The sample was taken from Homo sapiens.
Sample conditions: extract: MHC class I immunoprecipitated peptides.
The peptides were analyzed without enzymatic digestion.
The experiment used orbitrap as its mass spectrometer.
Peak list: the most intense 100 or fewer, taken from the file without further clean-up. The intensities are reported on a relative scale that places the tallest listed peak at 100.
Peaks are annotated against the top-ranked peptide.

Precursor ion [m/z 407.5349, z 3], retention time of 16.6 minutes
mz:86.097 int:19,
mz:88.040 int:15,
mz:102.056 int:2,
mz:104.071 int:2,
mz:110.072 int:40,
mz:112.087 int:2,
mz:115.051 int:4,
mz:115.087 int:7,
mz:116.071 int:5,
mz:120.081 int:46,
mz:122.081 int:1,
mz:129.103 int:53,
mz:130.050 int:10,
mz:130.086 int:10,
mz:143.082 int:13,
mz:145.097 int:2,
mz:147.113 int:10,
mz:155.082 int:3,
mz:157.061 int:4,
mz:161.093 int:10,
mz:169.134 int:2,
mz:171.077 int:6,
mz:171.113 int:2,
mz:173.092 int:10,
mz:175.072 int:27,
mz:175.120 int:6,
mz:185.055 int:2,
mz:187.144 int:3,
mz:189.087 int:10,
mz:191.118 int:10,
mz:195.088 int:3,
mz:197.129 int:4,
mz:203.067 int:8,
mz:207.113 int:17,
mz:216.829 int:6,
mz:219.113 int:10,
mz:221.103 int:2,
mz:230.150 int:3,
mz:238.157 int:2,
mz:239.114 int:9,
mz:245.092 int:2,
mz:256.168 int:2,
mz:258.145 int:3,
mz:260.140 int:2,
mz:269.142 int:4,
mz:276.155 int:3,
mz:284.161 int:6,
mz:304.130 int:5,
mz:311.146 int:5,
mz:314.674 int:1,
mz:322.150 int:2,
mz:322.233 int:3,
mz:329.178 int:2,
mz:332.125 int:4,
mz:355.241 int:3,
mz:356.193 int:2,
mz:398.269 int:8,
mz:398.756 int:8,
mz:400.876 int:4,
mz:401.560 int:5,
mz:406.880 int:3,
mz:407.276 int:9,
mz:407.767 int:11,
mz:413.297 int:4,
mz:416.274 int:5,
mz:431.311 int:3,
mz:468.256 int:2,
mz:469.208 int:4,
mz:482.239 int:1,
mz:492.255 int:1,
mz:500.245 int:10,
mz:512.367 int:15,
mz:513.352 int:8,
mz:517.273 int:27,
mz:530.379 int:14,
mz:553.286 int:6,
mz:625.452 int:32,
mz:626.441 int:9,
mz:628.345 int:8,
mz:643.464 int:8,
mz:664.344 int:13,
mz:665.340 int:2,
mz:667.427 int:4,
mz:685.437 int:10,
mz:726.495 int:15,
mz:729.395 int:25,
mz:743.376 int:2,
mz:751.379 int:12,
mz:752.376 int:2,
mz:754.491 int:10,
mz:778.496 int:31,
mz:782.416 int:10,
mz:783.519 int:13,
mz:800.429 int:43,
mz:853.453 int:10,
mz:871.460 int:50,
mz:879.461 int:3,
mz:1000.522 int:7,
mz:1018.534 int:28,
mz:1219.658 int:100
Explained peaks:
m/z 147.11: y1 +K
m/z 276.16: y2 +E
m/z 207.11: y3^2 +H
m/z 500.25: y4 +S
m/z 628.35: y5 +K
m/z 314.67: y5^2
m/z 729.40: y6 +T
m/z 800.43: y7 +A
m/z 871.46: y8 +A
m/z 1018.53: y9 +F
m/z 553.29: y10^2 +S
m/z 203.07: b2 +DS
m/z 129.10: y1-H2O
m/z 130.09: y1-NH3
m/z 258.15: y2-H2O
m/z 482.24: y4-H2O
m/z 356.19: y6-H2O^2
m/z 782.42: y7-H2O
m/z 853.45: y8-H2O
m/z 1000.52: y9-H2O
m/z 185.06: b2-H2O
m/z 332.13: b3-H2O
m/z 88.04: a1
m/z 175.07: a2
m/z 102.06: imm E
m/z 110.07: imm H
m/z 120.08: imm F
Ranking: {"DSFAATKSHEK": 0.99}
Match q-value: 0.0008
Organism: Homo sapiens